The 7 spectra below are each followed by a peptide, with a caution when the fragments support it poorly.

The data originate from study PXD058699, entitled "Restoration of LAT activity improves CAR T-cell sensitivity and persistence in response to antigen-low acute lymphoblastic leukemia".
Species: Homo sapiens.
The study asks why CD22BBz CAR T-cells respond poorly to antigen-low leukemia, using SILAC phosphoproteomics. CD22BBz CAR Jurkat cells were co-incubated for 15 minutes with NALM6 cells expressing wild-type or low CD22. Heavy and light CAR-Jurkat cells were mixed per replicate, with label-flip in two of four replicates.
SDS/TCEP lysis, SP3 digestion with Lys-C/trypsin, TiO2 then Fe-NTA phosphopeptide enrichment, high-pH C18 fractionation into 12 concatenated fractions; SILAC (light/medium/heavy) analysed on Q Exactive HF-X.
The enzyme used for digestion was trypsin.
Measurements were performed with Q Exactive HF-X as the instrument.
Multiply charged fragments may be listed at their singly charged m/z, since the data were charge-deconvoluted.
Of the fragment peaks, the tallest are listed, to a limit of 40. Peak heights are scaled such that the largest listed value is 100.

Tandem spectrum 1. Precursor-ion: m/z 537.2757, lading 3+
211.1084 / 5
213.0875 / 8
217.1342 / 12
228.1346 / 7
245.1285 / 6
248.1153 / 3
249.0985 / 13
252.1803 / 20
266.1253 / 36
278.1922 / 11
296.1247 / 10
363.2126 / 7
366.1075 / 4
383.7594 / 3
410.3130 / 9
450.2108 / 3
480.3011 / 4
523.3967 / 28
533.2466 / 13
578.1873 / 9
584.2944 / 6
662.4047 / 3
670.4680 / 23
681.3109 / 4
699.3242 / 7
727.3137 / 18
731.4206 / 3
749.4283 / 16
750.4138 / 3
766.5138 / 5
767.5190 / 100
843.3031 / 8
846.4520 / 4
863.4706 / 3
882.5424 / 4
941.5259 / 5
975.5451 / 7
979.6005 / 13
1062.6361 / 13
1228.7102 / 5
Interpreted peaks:
y(2) +PR[Label:13C(6)] 278.1922
y(3) +K[Label:2H(4)] 410.3130
y(4) +L 523.3967
y(5) +F 670.4680
y(6) +P 767.5190
y(7) +D 882.5424
y(8) +P 979.6005
b(2) +HQ 266.1253
b(4) +PS 450.2108
b(7) +T[Phospho]PD 843.3031
y(9)-H3PO4 1062.6361
b(2)-H2O 248.1153
b(2)-NH3 249.0985
b(5)-H3PO4 533.2466
internal PD 213.0875
internal PF-CO 217.1342
internal PF 245.1285
internal PST[Phospho] 366.1075
internal PST[Phospho]PD 578.1873
Assignment: HQPST[Phospho]PDPFLK[Label:2H(4)]PR[Label:13C(6)] - 0.98
Molecular formula: C63[13C]6H103[2H]4N20O22P

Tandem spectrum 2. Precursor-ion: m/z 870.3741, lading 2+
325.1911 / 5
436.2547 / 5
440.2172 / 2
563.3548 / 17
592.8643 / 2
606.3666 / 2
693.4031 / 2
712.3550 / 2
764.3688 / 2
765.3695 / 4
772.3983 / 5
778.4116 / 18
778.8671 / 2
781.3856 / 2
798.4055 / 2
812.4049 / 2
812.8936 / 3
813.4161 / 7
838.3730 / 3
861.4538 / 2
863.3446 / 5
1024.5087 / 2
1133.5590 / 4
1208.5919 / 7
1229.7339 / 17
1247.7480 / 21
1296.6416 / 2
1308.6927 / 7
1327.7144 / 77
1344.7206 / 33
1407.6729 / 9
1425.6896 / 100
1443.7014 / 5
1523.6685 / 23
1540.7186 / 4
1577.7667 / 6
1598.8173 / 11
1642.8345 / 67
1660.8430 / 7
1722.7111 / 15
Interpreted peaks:
y(3) +GSR[Label:13C(6)] 325.1911
y(4) +D 440.2172
y(7) +PLQ 778.4116
y(8)-H3PO4 861.4538
y(11)-H3PO4 1133.5590
y(12)-H3PO4 1296.6416
y(14)-H3PO4 1540.7186
precursor-CH4SO²⁺ 838.3730
Assignment: TPM[Oxidation]YGSQT[Phospho]PLQDGSR[Label:13C(6)] - 0.85
Molecular formula: C62[13C]6H109N20O29PS

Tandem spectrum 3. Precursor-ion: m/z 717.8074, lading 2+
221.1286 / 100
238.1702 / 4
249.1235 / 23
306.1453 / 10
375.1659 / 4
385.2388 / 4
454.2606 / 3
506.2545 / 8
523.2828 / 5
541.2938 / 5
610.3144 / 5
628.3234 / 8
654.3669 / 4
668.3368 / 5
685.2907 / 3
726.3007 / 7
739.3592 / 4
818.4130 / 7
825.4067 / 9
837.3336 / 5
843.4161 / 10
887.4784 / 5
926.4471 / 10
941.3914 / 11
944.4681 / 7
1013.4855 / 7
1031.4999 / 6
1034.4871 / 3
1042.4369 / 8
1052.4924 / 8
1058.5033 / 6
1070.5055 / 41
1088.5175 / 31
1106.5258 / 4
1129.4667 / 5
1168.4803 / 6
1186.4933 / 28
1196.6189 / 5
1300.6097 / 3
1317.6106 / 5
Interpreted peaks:
y(2) +SK[Label:2H(4)] 238.1702
y(3) +F 385.2388
y(6) +SSS[Phospho] 726.3007
y(8) +SQ 941.3914
y(9) +T 1042.4369
y(10) +S 1129.4667
y(11) +G 1186.4933
b(2) +TF 249.1235
b(3) +G 306.1453
y(4)-H3PO4 454.2606
y(5)-H3PO4 541.2938
y(6)-H3PO4 628.3234
y(7)-NH3 837.3336
y(8)-H3PO4 843.4161
y(9)-H3PO4 944.4681
y(10)-H3PO4 1031.4999
y(11)-H3PO4 1088.5175
y(11)-H2O 1168.4803
b(4)-H2O 375.1659
a(2) 221.1286
Assignment: TFGSTSQSSS[Phospho]FSK[Label:2H(4)] - 0.65; else TFGSTSQSS[Phospho]SFSK[Label:2H(4)] - 0.25; else TFGSTSQS[Phospho]SSFSK[Label:2H(4)] - 0.05
Too few site-determining ions to place the modification firmly.

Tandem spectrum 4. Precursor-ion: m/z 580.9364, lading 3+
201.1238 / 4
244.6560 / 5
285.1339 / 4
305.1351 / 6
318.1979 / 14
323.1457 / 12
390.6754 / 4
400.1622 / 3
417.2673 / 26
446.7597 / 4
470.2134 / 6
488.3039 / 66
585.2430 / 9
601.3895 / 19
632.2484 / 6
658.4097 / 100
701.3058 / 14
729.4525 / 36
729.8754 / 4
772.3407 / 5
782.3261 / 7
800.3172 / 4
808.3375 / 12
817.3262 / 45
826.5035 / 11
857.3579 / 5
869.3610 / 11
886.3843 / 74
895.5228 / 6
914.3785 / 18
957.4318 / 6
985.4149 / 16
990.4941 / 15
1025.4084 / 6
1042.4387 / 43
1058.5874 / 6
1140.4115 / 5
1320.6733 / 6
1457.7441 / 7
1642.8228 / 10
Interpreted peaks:
y(2) +HR[Label:13C(6)] 318.1979
y(3) +V 417.2673
y(4) +A 488.3039
y(4)²⁺ 244.6560
y(5) +L 601.3895
y(6) +G 658.4097
y(7) +A 729.4525
y(8) +P 826.5035
b(3) +NAH 323.1457
b(4) +F 470.2134
b(5) +D 585.2430
b(10) 1140.4115
y(9)-H3PO4 895.5228
y(10)-H3PO4 1058.5874
y(12)-H3PO4 1320.6733
y(13)-H3PO4 1457.7441
b(3)-H2O 305.1351
b(7)-H3PO4 817.3262
b(8)-H3PO4 914.3785
b(9)-H3PO4 985.4149
b(10)-H3PO4 1042.4387
internal HF 285.1339
internal HFD 400.1622
Assignment: NAHFDYS[Phospho]PAGLAVHR[Label:13C(6)] - 0.99
Molecular formula: C68[13C]6H108N23O24P

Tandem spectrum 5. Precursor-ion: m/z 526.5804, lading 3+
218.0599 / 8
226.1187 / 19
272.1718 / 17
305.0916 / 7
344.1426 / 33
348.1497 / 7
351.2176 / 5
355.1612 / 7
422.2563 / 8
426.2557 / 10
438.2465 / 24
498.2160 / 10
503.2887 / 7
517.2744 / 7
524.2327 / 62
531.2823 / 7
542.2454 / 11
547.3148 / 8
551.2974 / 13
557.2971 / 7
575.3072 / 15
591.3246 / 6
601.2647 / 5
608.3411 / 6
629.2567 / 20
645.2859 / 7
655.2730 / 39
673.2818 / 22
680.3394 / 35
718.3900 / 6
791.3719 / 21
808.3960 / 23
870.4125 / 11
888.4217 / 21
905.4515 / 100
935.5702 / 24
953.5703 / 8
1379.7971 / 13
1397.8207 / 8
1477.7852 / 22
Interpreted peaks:
y(3) +AEK[Label:2H(4)] 351.2176
y(4) +A 422.2563
y(5) +E 551.2974
y(6) +E 680.3394
y(7) +Q 808.3960
y(8) +P 905.4515
b(2) +R[Label:13C(6)]T[Phospho] 344.1426
b(4) +PT 542.2454
b(5) +M 673.2818
y(7)-NH3 791.3719
y(8)-NH3 888.4217
b(4)-H2O 524.2327
b(5)-H3PO4 575.3072
b(5)-H2O 655.2730
a(5) 645.2859
internal PQ 226.1187
internal PQE 355.1612
Assignment: R[Label:13C(6)]T[Phospho]PTMPQEEAAEK[Label:2H(4)] - 0.99
Molecular formula: C55[13C]6H99[2H]4N18O26PS

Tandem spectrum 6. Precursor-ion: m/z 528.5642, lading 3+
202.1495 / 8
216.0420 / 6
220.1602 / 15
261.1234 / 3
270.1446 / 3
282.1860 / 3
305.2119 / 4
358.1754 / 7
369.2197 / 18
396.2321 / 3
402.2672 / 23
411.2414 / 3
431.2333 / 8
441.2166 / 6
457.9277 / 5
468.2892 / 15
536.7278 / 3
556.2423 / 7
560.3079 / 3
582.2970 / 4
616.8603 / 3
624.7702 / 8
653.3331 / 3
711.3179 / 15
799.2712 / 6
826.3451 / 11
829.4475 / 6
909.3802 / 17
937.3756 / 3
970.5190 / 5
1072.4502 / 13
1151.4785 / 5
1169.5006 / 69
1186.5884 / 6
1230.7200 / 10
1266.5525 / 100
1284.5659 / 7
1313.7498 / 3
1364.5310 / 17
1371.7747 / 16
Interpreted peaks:
y(2) +TR[Label:13C(6)] 282.1860
y(3) +S 369.2197
y(4) +V 468.2892
y(5) +Y[Phospho] 711.3179
y(6) +D 826.3451
y(10) 1364.5310
b(2) +SK[Label:2H(4)] 220.1602
y(7)-H3PO4 909.3802
y(8)-H3PO4 1072.4502
y(8)-H3PO4²⁺ 536.7278
y(9)-H3PO4 1169.5006
y(10)-H3PO4 1266.5525
b(2)-H2O 202.1495
b(5)-NH3 560.3079
internal PY 261.1234
internal PPY 358.1754
Y(ph) immonium 216.0420
Assignment: SK[Label:2H(4)]PPYT[Phospho]DY[Phospho]VSTR[Label:13C(6)] - 0.98
Molecular formula: C57[13C]6H94[2H]4N16O27P2

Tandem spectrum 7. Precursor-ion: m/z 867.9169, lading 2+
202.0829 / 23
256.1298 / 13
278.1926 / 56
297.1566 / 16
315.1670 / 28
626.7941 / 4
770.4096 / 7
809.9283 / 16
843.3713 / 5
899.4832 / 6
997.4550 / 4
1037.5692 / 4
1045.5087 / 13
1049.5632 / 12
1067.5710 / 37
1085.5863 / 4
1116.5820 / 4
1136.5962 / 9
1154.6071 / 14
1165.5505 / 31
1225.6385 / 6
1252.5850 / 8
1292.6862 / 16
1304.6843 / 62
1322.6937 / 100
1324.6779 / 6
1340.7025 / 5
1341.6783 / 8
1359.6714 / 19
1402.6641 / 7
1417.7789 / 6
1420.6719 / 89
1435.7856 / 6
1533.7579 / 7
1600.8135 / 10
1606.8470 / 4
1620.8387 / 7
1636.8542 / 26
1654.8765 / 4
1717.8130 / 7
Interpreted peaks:
y(2) +PR[Label:13C(6)] 278.1926
y(8) 997.4550
y(10) +PA 1165.5505
y(11) +S 1252.5850
y(11)²⁺ 626.7941
y(13) +PA 1420.6719
y(14) +L 1533.7579
b(2) +NS 202.0829
b(3) +L 315.1670
b(11) 1116.5820
y(7)-NH3 843.3713
y(8)-H3PO4 899.4832
y(10)-H3PO4 1067.5710
y(11)-H3PO4 1154.6071
y(12)-H3PO4 1225.6385
y(13)-H3PO4 1322.6937
y(13)-H2O 1402.6641
y(14)-H3PO4 1435.7856
b(3)-H2O 297.1566
b(14)-H3PO4 1359.6714
internal PAS 256.1298
Assignment: NSLPASPAHQLSSS[Phospho]PR[Label:13C(6)] - 0.90
Molecular formula: C63[13C]6H114N23O27P